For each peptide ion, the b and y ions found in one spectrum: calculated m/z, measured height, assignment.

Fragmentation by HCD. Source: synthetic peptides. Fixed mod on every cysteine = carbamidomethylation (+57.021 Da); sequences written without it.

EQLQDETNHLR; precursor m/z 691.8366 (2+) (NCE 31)
[
mz 175.119 intens 28 [y1]
mz 258.108 intens 76 [b2]
mz 288.203 intens 26 [y2]
mz 371.193 intens 10 [b3]
mz 385.201 intens 1 [y6 2+]
mz 425.262 intens 22 [y3]
mz 442.715 intens 3 [y7 2+]
mz 506.744 intens 10 [y8 2+]
mz 539.305 intens 20 [y4]
mz 563.286 intens 24 [y9 2+]
mz 614.278 intens 1 [b5]
mz 640.353 intens 40 [y5]
mz 769.395 intens 49 [y6]
mz 884.422 intens 100 [y7]
mz 1012.481 intens 70 [y8]
mz 1095.470 intens 3 [b9]
mz 1125.565 intens 60 [y9]
]

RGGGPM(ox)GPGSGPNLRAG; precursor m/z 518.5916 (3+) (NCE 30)
[
mz 147.076 intens 4 [y2]
mz 213.116 intens 16 [b5 2+]
mz 286.634 intens 42 [b6 2+]
mz 303.178 intens 13 [y3]
mz 314.182 intens 27 [y6 2+]
mz 315.145 intens 33 [b7 2+]
mz 328.173 intens 73 [b4]
mz 342.693 intens 11 [y7 2+]
mz 363.671 intens 8 [b8 2+]
mz 386.209 intens 4 [y8 2+]
mz 392.182 intens 12 [b9 2+]
mz 416.262 intens 10 [y4]
mz 435.698 intens 6 [b10 2+]
mz 463.246 intens 63 [y10 2+]
mz 491.757 intens 21 [y11 2+]
mz 530.305 intens 13 [y5]
mz 565.275 intens 22 [y12 2+]
mz 572.261 intens 61 [b6]
mz 627.357 intens 69 [y6]
mz 629.282 intens 100 [b7]
mz 684.379 intens 66 [y7]
mz 771.411 intens 38 [y8]
mz 783.357 intens 9 [b9]
mz 828.432 intens 42 [y9]
mz 870.389 intens 7 [b10]
mz 925.485 intens 24 [y10]
mz 927.410 intens 6 [b11]
mz 982.506 intens 28 [y11]
]

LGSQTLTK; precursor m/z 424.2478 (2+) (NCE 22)
[
mz 147.113 intens 11 [y1]
mz 171.113 intens 45 [b2]
mz 248.160 intens 13 [y2]
mz 258.145 intens 5 [b3]
mz 339.195 intens 10 [y6 2+]
mz 361.245 intens 5 [y3]
mz 367.706 intens 2 [y7 2+]
mz 386.203 intens 2 [b4]
mz 462.292 intens 12 [y4]
mz 487.251 intens 2 [b5]
mz 590.351 intens 8 [y5]
mz 600.335 intens 1 [b6]
mz 677.383 intens 50 [y6]
mz 701.383 intens 1 [b7]
mz 734.404 intens 100 [y7]
]

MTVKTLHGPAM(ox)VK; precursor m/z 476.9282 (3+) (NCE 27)
[
mz 147.113 intens 9 [y1]
mz 233.095 intens 27 [b2]
mz 246.181 intens 4 [y2]
mz 281.157 intens 6 [y5 2+]
mz 309.668 intens 6 [y6 2+]
mz 332.164 intens 1 [b3]
mz 378.197 intens 20 [y7 2+]
mz 393.217 intens 3 [y3]
mz 406.228 intens 21 [b7 2+]
mz 434.739 intens 14 [y8 2+]
mz 464.254 intens 6 [y4]
mz 485.263 intens 17 [y9 2+]
mz 518.784 intens 6 [b10 2+]
mz 549.310 intens 50 [y10 2+]
mz 561.307 intens 30 [y5]
mz 592.302 intens 10 [b11 2+]
mz 598.845 intens 84 [y11 2+]
mz 618.328 intens 70 [y6]
mz 641.836 intens 5 [b12 2+]
mz 649.368 intens 100 [y12 2+]
mz 674.391 intens 7 [b6]
mz 755.387 intens 15 [y7]
mz 811.449 intens 4 [b7]
mz 868.471 intens 6 [y8]
mz 969.519 intens 8 [y9]
mz 1097.614 intens 2 [y10]
]

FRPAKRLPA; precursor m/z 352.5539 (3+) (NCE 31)
[
mz 187.108 intens 35 [y2]
mz 292.698 intens 2 [y5 2+]
mz 300.192 intens 2 [y3]
mz 304.177 intens 24 [b2]
mz 376.742 intens 15 [y7 2+]
mz 378.735 intens 100 [b6 2+]
mz 401.230 intens 1 [b3]
mz 435.277 intens 20 [b7 2+]
mz 454.793 intens 19 [y8 2+]
mz 456.293 intens 16 [y4]
mz 472.267 intens 7 [b4]
mz 584.388 intens 15 [y5]
mz 600.362 intens 4 [b5]
mz 655.425 intens 9 [y6]
mz 752.478 intens 2 [y7]
]

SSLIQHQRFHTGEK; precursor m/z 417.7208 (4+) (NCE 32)
[
mz 147.113 intens 33 [y1]
mz 175.071 intens 32 [b2]
mz 217.616 intens 1 [y4 2+]
mz 276.155 intens 7 [y2]
mz 286.145 intens 1 [y5 2+]
mz 288.155 intens 3 [b3]
mz 333.177 intens 24 [y3]
mz 380.528 intens 8 [y9 3+]
mz 434.225 intens 34 [y4]
mz 437.730 intens 8 [y7 2+]
mz 460.909 intens 30 [y11 3+]
mz 498.604 intens 14 [y12 3+]
mz 501.759 intens 25 [y8 2+]
mz 527.615 intens 5 [y13 3+]
mz 570.289 intens 100 [y9 2+]
mz 571.283 intens 29 [y5]
mz 634.318 intens 71 [y10 2+]
mz 666.357 intens 1 [b6]
mz 690.860 intens 67 [y11 2+]
mz 696.860 intens 2 [b12 2+]
mz 718.352 intens 7 [y6]
mz 747.402 intens 3 [y12 2+]
mz 874.453 intens 8 [y7]
mz 1002.512 intens 10 [y8]
mz 1139.570 intens 5 [y9]
]

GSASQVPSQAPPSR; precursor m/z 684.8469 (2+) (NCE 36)
[
mz 145.061 intens 1 [b2]
mz 175.119 intens 1 [y1]
mz 216.098 intens 7 [b3]
mz 303.130 intens 3 [b4]
mz 359.204 intens 2 [y3]
mz 420.222 intens 3 [y8 2+]
mz 431.188 intens 3 [b5]
mz 456.257 intens 19 [y4]
mz 527.294 intens 5 [y5]
mz 530.257 intens 2 [b6]
mz 655.352 intens 2 [y6]
mz 742.384 intens 4 [y7]
mz 839.437 intens 100 [y8]
mz 938.505 intens 13 [y9]
mz 1066.564 intens 3 [y10]
mz 1153.596 intens 2 [y11]
]

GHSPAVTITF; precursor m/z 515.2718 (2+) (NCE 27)
[
mz 166.086 intens 41 [y1]
mz 195.088 intens 8 [b2]
mz 267.134 intens 100 [y2]
mz 282.120 intens 10 [b3]
mz 325.666 intens 7 [b7 2+]
mz 380.218 intens 2 [y3]
mz 382.208 intens 5 [b8 2+]
mz 432.732 intens 22 [b9 2+]
mz 450.210 intens 4 [b5]
mz 481.266 intens 2 [y4]
mz 549.278 intens 18 [b6]
mz 650.326 intens 37 [b7]
mz 763.410 intens 47 [b8]
mz 864.457 intens 14 [b9]
]

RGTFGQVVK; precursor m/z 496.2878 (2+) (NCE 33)
[
mz 147.113 intens 50 [y1]
mz 246.181 intens 27 [y2]
mz 260.137 intens 4 [b5 2+]
mz 315.178 intens 2 [b3]
mz 324.167 intens 9 [b6 2+]
mz 345.250 intens 4 [y3]
mz 373.701 intens 4 [b7 2+]
mz 462.246 intens 10 [b4]
mz 519.267 intens 16 [b5]
mz 530.330 intens 1 [y5]
mz 647.326 intens 100 [b6]
mz 746.394 intens 82 [b7]
mz 835.467 intens 2 [y8]
mz 845.463 intens 27 [b8]
]

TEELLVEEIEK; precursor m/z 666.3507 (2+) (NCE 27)
[
mz 147.113 intens 13 [y1]
mz 231.098 intens 98 [b2]
mz 276.155 intens 17 [y2]
mz 360.140 intens 78 [b3]
mz 389.239 intens 15 [y3]
mz 430.242 intens 2 [y7 2+]
mz 473.224 intens 45 [b4]
mz 486.784 intens 1 [y8 2+]
mz 518.282 intens 20 [y4]
mz 551.306 intens 2 [y9 2+]
mz 586.308 intens 18 [b5]
mz 647.325 intens 59 [y5]
mz 685.377 intens 8 [b6]
mz 746.393 intens 100 [y6]
mz 814.419 intens 3 [b7]
mz 859.477 intens 94 [y7]
mz 943.462 intens 4 [b8]
mz 972.561 intens 46 [y8]
mz 1056.546 intens 2 [b9]
mz 1101.604 intens 75 [y9]
mz 1230.646 intens 2 [y10]
]

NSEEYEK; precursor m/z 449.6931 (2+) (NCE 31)
[
mz 147.113 intens 99 [y1]
mz 202.082 intens 31 [b2]
mz 276.155 intens 45 [y2]
mz 331.125 intens 3 [b3]
mz 439.219 intens 71 [y3]
mz 568.261 intens 100 [y4]
mz 697.304 intens 76 [y5]
mz 784.336 intens 81 [y6]
]

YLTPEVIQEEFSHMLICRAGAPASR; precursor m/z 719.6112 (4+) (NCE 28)
[
mz 175.119 intens 2 [y1]
mz 277.155 intens 49 [b2]
mz 378.202 intens 24 [b3]
mz 480.583 intens 2 [y13 3+]
mz 509.594 intens 2 [y14 3+]
mz 529.780 intens 2 [y10 2+]
mz 558.617 intens 2 [y15 3+]
mz 586.322 intens 8 [y11 2+]
mz 601.631 intens 2 [y16 3+]
mz 644.645 intens 5 [y17 3+]
mz 651.842 intens 8 [y12 2+]
mz 687.332 intens 9 [y18 3+]
mz 703.366 intens 2 [b6]
mz 720.372 intens 84 [y13 2+]
mz 725.026 intens 16 [y19 3+]
mz 758.049 intens 20 [y20 3+]
mz 763.888 intens 9 [y14 2+]
mz 801.063 intens 15 [y21 3+]
mz 816.450 intens 1 [b7]
mz 833.414 intens 100 [y22 3+]
mz 837.422 intens 14 [y15 2+]
mz 867.097 intens 52 [y23 3+]
mz 901.943 intens 14 [y16 2+]
mz 966.464 intens 20 [y17 2+]
mz 1030.494 intens 25 [y18 2+]
mz 1087.036 intens 20 [y19 2+]
mz 1136.570 intens 6 [y20 2+]
mz 1201.091 intens 4 [y21 2+]
mz 1202.594 intens 1 [b10]
]

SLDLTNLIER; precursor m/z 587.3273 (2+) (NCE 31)
[
mz 175.119 intens 14 [y1]
mz 201.123 intens 49 [b2]
mz 304.162 intens 11 [y2]
mz 316.150 intens 58 [b3]
mz 417.246 intens 15 [y3]
mz 429.234 intens 4 [b4]
mz 429.756 intens 1 [y7 2+]
mz 530.330 intens 9 [y4]
mz 644.373 intens 32 [y5]
mz 745.420 intens 67 [y6]
mz 757.409 intens 2 [b7]
mz 858.504 intens 31 [y7]
mz 973.531 intens 100 [y8]
]